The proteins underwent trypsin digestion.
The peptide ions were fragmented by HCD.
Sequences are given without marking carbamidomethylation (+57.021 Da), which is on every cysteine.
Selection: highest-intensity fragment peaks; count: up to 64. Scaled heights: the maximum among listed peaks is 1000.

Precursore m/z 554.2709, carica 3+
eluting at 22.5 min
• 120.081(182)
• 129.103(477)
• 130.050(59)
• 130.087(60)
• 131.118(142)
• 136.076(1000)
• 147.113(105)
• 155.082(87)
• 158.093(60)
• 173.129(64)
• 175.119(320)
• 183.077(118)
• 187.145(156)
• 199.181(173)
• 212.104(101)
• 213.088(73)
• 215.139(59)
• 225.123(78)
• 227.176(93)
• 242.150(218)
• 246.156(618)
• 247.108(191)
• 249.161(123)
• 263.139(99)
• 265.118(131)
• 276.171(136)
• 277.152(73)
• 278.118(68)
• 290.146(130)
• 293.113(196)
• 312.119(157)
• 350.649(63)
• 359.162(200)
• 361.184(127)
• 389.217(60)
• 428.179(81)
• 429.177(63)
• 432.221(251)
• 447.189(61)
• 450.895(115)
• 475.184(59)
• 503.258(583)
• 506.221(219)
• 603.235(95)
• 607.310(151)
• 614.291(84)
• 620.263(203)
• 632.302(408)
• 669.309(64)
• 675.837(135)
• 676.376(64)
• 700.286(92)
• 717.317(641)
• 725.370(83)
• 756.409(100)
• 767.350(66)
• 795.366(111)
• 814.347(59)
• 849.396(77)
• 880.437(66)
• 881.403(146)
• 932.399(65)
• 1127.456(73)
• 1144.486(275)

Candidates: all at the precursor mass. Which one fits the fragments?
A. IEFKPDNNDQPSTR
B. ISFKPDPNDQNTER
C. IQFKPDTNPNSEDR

Pick C, IQFKPDTNPNSEDR.

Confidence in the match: very strong
Marked peaks: 120.08: F immonium | 158.09: y1-NH3 | 175.12: y1 | 225.12: b2-NH3 | 242.15: b2 | 290.15: y2 | 350.65: y6-NH3 2+ | 359.16: y6 2+ | 389.22: b3 | 428.18: PDTN internal | 506.22: y4 | 603.24: y5-NH3 | 620.26: y5 | 700.29: y6-NH3 | 717.32: y6 | 932.40: y8 | 1127.46: y10-NH3 | 1144.49: y10